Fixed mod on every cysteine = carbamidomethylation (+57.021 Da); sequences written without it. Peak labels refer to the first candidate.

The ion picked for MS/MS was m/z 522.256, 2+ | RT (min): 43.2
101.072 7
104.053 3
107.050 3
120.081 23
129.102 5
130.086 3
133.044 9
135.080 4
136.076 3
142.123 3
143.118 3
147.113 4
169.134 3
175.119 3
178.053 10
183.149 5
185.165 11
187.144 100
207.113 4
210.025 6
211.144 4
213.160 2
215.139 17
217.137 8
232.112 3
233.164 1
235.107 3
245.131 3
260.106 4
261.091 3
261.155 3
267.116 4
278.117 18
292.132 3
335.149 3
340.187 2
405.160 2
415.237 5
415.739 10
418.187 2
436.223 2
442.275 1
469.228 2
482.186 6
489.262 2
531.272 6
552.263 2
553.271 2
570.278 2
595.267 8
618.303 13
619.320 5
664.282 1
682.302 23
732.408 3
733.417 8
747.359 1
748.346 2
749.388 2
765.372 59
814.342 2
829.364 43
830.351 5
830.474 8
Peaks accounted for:
| m/z | ion |
|---|---|
| 175.12 | y(1)+ +R |
| 335.15 | y(2)+ +C |
| 482.19 | y(3)+ +M(ox) |
| 595.27 | y(4)+ +L |
| 682.30 | y(5)+ +S |
| 829.36 | y(6)+ +F |
| 215.14 | b(2)+ +TI |
| 418.19 | y(3)-CH4SO+ |
| 531.27 | y(4)-CH4SO+ |
| 618.30 | y(5)-CH4SO+ |
| 664.28 | y(5)-H2O+ |
| 765.37 | y(6)-CH4SO+ |
| 187.14 | a(2)+ |
| 207.11 | internal FS-CO |
| 235.11 | internal FS |
| 104.05 | imm(M) |
| 120.08 | imm(F) |
| 133.04 | imm(C(cam)) |
Sequence: TIFSLM(ox)CR 0.99
Mods: oxidation on M6
Formula: C44H74N12O13S2
Monoisotopic mass: 1042.4940 Da
Bond coverage: 6 of 7

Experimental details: Peptides were produced with trypsin as the protease. The fragmentation method was HCD, and the measurements were made on Q Exactive.